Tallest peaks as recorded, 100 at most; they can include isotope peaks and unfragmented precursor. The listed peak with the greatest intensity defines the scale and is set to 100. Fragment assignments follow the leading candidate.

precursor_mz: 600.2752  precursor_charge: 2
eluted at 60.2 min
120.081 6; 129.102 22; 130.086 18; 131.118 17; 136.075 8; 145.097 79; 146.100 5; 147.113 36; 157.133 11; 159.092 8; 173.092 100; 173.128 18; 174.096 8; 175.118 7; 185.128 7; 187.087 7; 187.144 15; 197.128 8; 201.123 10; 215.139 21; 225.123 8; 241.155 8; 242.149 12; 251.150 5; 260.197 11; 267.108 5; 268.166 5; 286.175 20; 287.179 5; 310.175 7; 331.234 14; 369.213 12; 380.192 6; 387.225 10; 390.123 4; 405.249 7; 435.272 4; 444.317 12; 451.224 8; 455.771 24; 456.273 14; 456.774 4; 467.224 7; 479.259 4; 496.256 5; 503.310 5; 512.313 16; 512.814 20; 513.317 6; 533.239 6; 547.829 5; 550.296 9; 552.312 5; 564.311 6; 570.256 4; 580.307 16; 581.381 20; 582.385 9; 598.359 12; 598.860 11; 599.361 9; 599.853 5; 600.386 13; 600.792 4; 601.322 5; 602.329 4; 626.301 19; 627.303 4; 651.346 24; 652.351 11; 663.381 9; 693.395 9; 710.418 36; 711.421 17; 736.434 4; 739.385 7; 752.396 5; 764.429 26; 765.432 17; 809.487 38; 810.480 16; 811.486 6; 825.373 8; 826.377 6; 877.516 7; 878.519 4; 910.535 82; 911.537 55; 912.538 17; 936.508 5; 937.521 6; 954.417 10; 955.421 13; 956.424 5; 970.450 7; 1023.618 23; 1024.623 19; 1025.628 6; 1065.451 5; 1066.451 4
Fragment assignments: y1 +R at 175.118, y5 at 626.301, y6 +I at 739.385, y8 +C[Carbamidomethyl]A at 970.450, b2 +[Carbamyl]-WC[Carbamidomethyl] at 390.123, Imm-W at 159.092, y5 iso1 at 627.303
Proposed peptide: [Carbamyl]-WC[Carbamidomethyl]AIGHQER
Confidence: very low, 35%
Alternative assignments: none

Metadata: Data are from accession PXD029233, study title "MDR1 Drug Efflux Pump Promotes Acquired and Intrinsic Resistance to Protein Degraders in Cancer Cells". Sample source (organism): Homo sapiens. Conditions of this sample: strain: SUM159; material: cancer cells; resistance: MZ1-resistant; extract: total proteome. The peptides come from proteins digested with trypsin. Fragmented using HCD.